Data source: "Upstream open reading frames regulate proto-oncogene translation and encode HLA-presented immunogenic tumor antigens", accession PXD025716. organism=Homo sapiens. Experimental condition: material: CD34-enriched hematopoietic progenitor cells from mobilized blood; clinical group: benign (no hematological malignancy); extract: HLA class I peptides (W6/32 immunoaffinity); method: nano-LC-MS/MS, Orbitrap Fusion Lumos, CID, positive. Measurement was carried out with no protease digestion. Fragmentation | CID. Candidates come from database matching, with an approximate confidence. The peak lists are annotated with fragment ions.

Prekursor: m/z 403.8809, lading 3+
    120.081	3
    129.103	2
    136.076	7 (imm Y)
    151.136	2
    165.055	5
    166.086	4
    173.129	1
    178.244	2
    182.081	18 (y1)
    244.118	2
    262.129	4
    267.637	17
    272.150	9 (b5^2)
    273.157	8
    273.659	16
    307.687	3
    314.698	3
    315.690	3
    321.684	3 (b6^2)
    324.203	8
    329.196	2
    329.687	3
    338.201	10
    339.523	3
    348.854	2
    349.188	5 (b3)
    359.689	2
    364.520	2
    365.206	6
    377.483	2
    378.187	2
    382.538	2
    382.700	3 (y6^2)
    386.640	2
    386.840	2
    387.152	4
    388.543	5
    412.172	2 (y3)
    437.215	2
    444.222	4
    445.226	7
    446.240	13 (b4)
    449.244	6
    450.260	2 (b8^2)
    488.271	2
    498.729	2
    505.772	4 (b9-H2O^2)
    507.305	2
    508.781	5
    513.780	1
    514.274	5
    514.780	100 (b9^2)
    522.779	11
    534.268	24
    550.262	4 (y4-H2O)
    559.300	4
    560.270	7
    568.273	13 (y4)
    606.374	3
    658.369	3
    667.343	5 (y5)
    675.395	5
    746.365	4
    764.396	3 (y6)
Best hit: KYGPPVRTEY
Certainty: firm
Theoretical neutral mass: 1208.6190 Da; Precursor mass error: +1.6 ppm; Share of listed intensity explained: 45%; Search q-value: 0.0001; Protein: Serine/arginine-rich splicing factor 6 (SRSF6, Q13247); Position in protein: 101-110; Organism: Homo sapiens; Precursor neutral mass: 1208.621 Da; Stretches of unproven order: K1-G3